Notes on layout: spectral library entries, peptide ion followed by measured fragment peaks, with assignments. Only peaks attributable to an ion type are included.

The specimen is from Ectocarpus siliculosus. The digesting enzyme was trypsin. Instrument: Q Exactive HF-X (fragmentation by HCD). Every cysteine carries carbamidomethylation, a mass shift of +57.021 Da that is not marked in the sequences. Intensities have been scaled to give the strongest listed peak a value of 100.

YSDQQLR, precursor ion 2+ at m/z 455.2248
84.045/4% <immonium Q-NH3>
86.097/6% <immonium L/I>
101.072/1% <immonium Q>
136.076/100% <immonium Y>
158.092/2% <y1-NH3>
175.119/7% <y1>
223.108/16% <a2>
242.151/1% <int. QL>
251.103/4% <b2>
288.203/3% <y2>
416.263/3% <y3>
527.297/3% <y4-NH3>
544.321/10% <y4>
642.321/1% <y5-NH3>
659.347/13% <y5>
728.373/1% <y6-H2O>
729.348/2% <y6-NH3>
746.381/14% <y6>
Probability correct: 99%